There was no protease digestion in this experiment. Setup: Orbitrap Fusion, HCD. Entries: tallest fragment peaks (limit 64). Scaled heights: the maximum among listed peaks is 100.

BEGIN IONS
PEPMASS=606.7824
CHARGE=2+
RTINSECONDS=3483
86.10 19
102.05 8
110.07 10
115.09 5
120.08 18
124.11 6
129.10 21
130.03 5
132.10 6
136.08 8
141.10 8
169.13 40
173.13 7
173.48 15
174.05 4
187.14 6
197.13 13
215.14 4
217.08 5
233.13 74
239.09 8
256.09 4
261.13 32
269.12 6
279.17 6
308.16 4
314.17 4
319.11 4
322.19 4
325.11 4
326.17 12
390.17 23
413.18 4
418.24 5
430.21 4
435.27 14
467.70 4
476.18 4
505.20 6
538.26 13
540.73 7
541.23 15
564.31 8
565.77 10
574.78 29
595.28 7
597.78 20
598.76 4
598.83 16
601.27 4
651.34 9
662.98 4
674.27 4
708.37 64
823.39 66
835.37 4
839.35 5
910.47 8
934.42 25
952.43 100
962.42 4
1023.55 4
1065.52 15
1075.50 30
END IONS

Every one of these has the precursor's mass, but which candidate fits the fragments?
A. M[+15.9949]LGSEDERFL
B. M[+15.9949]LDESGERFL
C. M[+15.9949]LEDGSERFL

Answer: C, M[+15.9949]LEDGSERFL.

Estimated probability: 99%
Labelled peaks:
86.10: immonium L/I
102.05: immonium E
120.08: immonium F
132.10: y1
197.13: b2-CH4SO
217.08: internal-SE
233.13: a2
261.13: b2
279.17: y2
326.17: b3-CH4SO
390.17: b3
418.24: y3-NH3
430.21: internal-GSER
435.27: y3
467.70: b8++
505.20: b4
541.23: b9++
564.31: y4
574.78: precursor-CH4SO++
597.78: precursor-H2O++
651.34: y5
708.37: y6
823.39: y7
934.42: y8-H2O
952.43: y8
1065.52: y9